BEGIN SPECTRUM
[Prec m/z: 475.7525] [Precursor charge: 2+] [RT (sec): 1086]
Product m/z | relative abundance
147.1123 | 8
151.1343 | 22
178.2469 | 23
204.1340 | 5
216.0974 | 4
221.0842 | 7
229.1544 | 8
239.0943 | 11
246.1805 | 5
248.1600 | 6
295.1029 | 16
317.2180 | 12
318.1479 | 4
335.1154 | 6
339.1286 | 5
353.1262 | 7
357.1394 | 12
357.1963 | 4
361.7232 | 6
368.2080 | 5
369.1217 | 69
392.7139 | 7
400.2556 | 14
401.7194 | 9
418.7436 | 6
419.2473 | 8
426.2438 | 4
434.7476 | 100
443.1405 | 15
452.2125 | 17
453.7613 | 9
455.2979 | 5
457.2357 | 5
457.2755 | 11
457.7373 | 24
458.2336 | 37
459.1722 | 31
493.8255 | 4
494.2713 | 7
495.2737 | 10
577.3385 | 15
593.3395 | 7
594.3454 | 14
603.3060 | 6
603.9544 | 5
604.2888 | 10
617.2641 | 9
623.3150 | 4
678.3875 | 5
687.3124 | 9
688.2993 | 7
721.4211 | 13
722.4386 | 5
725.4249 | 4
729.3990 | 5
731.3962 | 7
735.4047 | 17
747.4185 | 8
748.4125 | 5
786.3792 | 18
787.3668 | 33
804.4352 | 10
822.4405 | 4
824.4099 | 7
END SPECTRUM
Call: QSGTIM[Oxidation]AVK [99%]
Monoisotopic mass: 949.4903 Da | Error: +0.2 ppm | Backbone bonds with an ion: 7 of 8 | Protein match: Dual specificity mitogen-activated protein kinase kinase 3 (MAP2K3, P46734) | Order not shown by the fragments: I5-M6
Explained peaks:
787.3668,b8-NH3
786.3792,b8-H2O
735.4047,y7
577.3385,y5
400.2556,y4-CH4SO
317.2180,y3
357.1394,b4-NH3
804.4352,y8-H2O
687.3124,b7-H2O
617.2641,b6-NH3
147.1123,y1
229.1544,y2-NH3
688.2993,b7-NH3
678.3875,y6
368.2080,y7^2
246.1805,y2
216.0974,b2
822.4405,y8
318.1479,int. M[Oxidation]AV

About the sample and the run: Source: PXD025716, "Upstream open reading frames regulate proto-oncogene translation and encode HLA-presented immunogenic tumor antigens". The sample is from Homo sapiens. Experimental condition: material: CD34-enriched hematopoietic progenitor cells from mobilized blood; clinical group: benign (no hematological malignancy); extract: HLA class I peptides (W6/32 immunoaffinity); method: nano-LC-MS/MS, Orbitrap Fusion Lumos, CID, positive. The spectra come from peptides that were not subjected to protease digestion. Precursor fragmentation: CID.